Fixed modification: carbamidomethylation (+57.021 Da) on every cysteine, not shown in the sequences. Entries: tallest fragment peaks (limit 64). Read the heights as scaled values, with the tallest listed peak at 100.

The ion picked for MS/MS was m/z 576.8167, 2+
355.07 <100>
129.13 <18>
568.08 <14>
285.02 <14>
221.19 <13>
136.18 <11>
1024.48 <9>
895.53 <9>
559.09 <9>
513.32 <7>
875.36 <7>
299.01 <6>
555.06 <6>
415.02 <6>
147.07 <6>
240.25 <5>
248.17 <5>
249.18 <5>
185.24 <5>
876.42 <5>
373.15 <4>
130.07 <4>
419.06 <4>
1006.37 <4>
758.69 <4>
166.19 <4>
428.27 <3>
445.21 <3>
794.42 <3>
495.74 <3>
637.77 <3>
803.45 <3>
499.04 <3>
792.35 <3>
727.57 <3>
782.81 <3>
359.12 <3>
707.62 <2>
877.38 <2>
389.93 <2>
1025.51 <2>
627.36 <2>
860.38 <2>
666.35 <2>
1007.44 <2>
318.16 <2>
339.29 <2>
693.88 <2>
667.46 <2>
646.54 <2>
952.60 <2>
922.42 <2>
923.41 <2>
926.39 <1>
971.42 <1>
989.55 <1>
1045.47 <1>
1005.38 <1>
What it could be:
  KETGAASFLTK: 99%
Modifications: none
Elemental formula: C51H85N13O17
Precursor mass error: +0.2 ppm
Intensity explained: 23%
Order not shown by the fragments: G4-A5, A6-F8
Identified fragments: {"y1": 147.07, "y2": 248.17, "y6": 666.35, "y8": 794.42, "y9": 895.53, "y10": 1024.48, "b3": 359.12, "b8": 792.35, "y1-H2O": 129.13, "b2-H2O": 240.25, "b7-H2O": 627.36, "precursor-H2O^2": 568.08, "y10 isotope": 1025.51}

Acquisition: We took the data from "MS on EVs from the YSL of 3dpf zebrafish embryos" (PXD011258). Sample species: Danio rerio. The sample: material: extracellular vesicles. For digestion, trypsin was used. Tandem mass spectra were obtained on LTQ Orbitrap by means of HCD fragmentation. The fragment scans are low resolution (about ±0.5 m/z).